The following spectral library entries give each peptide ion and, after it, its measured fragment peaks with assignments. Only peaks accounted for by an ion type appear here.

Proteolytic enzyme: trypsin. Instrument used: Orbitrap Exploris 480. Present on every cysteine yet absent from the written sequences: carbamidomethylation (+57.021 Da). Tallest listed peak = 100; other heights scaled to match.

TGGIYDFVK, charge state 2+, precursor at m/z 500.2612
120.081 [28] imm(F)
129.102 [20] y1-H2O
130.086 [13] y1-NH3
136.076 [22] imm(Y)
143.118 [26] int(GI-CO)
147.113 [27] y1
159.076 [46] b2
171.112 [6] int(GI)
216.098 [37] b3
246.182 [18] y2
279.098 [15] int(YD)
392.181 [7] int(IYD)
393.249 [26] y3
426.166 [33] int(YDF)
449.203 [9] int(GIYD)
508.276 [27] y4
671.339 [100] y5
784.423 [19] y6
841.444 [58] y7
898.466 [77] y8
ID confidence: very high

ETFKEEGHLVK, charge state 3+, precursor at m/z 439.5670
110.071 [22] imm(H)
120.081 [18] imm(F)
129.102 [100] y1-H2O
130.086 [16] y1-NH3
147.113 [22] y1
203.103 [7] a2
553.347 [8] y5
793.423 [10] y7-H2O
803.355 [6] b7-H2O
811.432 [9] y7
939.524 [9] y8
940.415 [26] b8-H2O
1086.597 [10] y9
ID confidence: very high

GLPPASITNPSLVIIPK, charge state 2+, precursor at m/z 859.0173
129.102 [4] y1-H2O
143.118 [3] a2
147.113 [4] y1
226.155 [6] y2-H2O
244.166 [43] y2
266.150 [5] int(PPA)
353.182 [3] int(PPAS)
357.250 [6] y3
466.266 [4] int(PPASI)
470.333 [2] y4
510.328 [3] int(PSLVI)
567.316 [3] int(PPASIT)
623.413 [3] int(PSLVII)
866.570 [8] y8
1081.661 [8] y10
1194.743 [2] y11
1281.778 [5] y12
1352.813 [4] y13
1449.867 [24] y14
1528.914 [3] y15-H2O
1546.917 [100] y15
ID confidence: very high

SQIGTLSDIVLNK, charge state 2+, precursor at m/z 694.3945
129.102 [36] y1-H2O
130.086 [11] y1-NH3
147.113 [22] y1
216.098 [100] b2
261.157 [15] y2
374.240 [17] y3
415.219 [12] int(SDIV)
473.308 [15] y4
788.452 [27] y7
901.539 [16] y8
1002.581 [11] y9
1059.617 [57] y10
1172.695 [35] y11
ID confidence: very high

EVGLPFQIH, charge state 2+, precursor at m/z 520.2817
120.081 [9] imm(F)
156.077 [12] y1
201.123 [38] a2
211.108 [17] b2-H2O
229.119 [12] b2
242.150 [11] int(QI)
245.129 [5] int(PF)
268.130 [9] b3-H2O
269.161 [11] y2
286.140 [16] b3
373.187 [50] int(PFQ)
380.192 [5] y3-NH3
397.219 [7] y3
486.271 [21] int(LPFQ)
544.287 [10] y4
641.340 [100] y5
811.446 [19] y7
ID confidence: very high